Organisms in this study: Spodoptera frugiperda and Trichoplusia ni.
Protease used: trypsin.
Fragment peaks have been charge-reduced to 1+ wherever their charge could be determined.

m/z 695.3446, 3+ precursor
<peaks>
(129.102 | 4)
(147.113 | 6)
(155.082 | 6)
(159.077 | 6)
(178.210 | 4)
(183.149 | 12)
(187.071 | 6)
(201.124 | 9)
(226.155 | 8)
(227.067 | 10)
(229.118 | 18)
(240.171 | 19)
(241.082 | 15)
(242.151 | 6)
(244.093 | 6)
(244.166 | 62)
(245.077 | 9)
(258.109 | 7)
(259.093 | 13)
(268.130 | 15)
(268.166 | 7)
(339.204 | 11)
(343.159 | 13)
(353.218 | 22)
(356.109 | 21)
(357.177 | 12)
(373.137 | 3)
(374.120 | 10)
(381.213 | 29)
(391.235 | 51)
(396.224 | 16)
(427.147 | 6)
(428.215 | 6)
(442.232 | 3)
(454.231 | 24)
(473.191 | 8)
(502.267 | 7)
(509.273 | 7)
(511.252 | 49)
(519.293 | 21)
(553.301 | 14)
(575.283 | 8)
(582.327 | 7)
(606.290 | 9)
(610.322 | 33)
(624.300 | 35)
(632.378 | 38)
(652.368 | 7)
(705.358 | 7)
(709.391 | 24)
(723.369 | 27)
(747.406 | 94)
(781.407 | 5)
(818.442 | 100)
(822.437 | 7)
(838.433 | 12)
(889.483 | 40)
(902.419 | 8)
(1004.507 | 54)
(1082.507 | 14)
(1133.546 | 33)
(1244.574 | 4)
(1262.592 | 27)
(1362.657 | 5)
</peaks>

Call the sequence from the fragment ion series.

Taking the precursor at m/z 695.3446 with its charge of 3+, we get a neutral mass of 2083.012 Da.

Here is the y series, read from the C-terminus and starting from water plus a proton (19.018):
y1 147.113: +128.095 = K
y2 244.166: +97.053 = P
y3 391.235: +147.069 = F
y4 519.293: +128.058 = Q
y5 632.378: +113.085 = L/I
y6 747.406: +115.028 = D
y7 818.442: +71.036 = A
y8 889.483: +71.041 = A
y9 1004.507: +115.024 = D
y10 1133.546: +129.039 = E
y11 1262.592: +129.046 = E
MH+ minus the last y ion: 821.43 = a gap (residues unknown)

b series (read from the N-terminus; start 1.007, a proton):
b? 268.130: +267.123 = a gap (residues unknown)
b? 381.213: +113.083 = L/I
b? 509.273: +128.060 = Q
b? 624.300: +115.027 = D
b? 723.369: +99.069 = V
b? 822.437: +99.068 = V

These steps get as far as [267.123]LQDVVEEDAADLQFPK, leaving the gaps open. Each L may be isoleucine.

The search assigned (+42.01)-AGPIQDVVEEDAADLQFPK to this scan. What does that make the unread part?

267.123 = (+42.01)-AGP (calculated 267.122)
The whole peptide comes to 2083.011 Da, against 2083.012 measured.

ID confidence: confident, 99%
Matched peaks: 129.102 y1-H2O+; 147.113 y1+; 155.082 internal GP; 159.077 internal DA-CO; 187.071 internal DA; 201.124 internal VE-CO; 226.155 y2-H2O+; 227.067 internal ED-H2O; 229.118 internal VE; 241.082 internal EE-H2O; 242.151 internal IQ; 244.093 internal QD; 244.166 y2+; 245.077 internal ED; 258.109 internal DAA; 259.093 internal EE; 268.130 b3+; 268.166 internal GPI; 339.204 internal PIQ; 343.159 internal QDV; 353.218 a4+; 356.109 internal EED-H2O; 357.177 internal IQD; 373.137 internal DAAD; 374.120 internal EED; 381.213 b4+; 391.235 y3+; 396.224 internal GPIQ; 428.215 internal ADLQ; 442.232 internal QDVV; 454.231 internal PIQD; 473.191 internal VEED; 502.267 y4-NH3+; 509.273 b5+; 519.293 y4+; 553.301 internal PIQDV; 606.290 b6-H2O+; 624.300 b6+; 632.378 y5+; 652.368 internal PIQDVV; 705.358 b7-H2O+; 723.369 b7+; 747.406 y6+; 818.442 y7+; 822.437 b8+; 889.483 y8+; 1004.507 y9+; 1133.546 y10+; 1244.574 y11-H2O+; 1262.592 y11+